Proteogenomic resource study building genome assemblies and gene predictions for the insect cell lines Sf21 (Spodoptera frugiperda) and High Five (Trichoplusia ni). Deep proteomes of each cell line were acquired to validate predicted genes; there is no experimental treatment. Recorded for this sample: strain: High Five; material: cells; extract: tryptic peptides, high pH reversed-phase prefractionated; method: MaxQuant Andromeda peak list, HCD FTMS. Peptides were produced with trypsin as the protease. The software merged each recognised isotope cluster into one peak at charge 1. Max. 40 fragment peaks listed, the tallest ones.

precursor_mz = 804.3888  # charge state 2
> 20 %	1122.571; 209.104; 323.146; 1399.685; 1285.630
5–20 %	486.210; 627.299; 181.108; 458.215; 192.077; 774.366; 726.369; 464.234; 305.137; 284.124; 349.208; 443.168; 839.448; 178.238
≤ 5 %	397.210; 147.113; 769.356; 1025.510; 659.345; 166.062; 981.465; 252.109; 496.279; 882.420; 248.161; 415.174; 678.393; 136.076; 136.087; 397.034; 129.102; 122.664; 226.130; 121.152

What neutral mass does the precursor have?
By the relation M = (m/z − 1.00728) × 2, M is 1606.763 Da.

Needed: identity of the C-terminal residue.
Lysine, K.

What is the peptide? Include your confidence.
AHNYPGEIVYDTTK
Est. probability: 99%
Alternatives: none close

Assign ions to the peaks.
{"1122.571": "y10+", "209.104": "b2+", "323.146": "b3+", "1399.685": "y12+", "1285.630": "y11+", "486.210": "b4+", "627.299": "y5+", "181.108": "a2+", "458.215": "a4+", "726.369": "y6+", "464.234": "y4+", "305.137": "b3-H2O+", "284.124": "internal PGE", "349.208": "y3+", "839.448": "y7+", "397.210": "internal PGEI", "147.113": "y1+", "1025.510": "y9+", "659.345": "internal PGEIVY", "981.465": "b9+", "252.109": "internal HN", "496.279": "internal PGEIV", "882.420": "b8+", "248.161": "y2+", "415.174": "internal HNY", "136.076": "imm Y", "129.102": "y1-H2O+"}

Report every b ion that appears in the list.
b2, b3, b4, b8 and b9.

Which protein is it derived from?
GDP-L-fucose synthase (LOC113496554, A0A7E5VTE8, Trichoplusia ni), residues 265 to 278.

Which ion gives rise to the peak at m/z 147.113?
At m/z 147.113: y1+, corresponding to the last residue (K), charge 1+.

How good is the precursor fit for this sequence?
Using the theoretical m/z of 804.3886, one obtains an error of +0.2 ppm.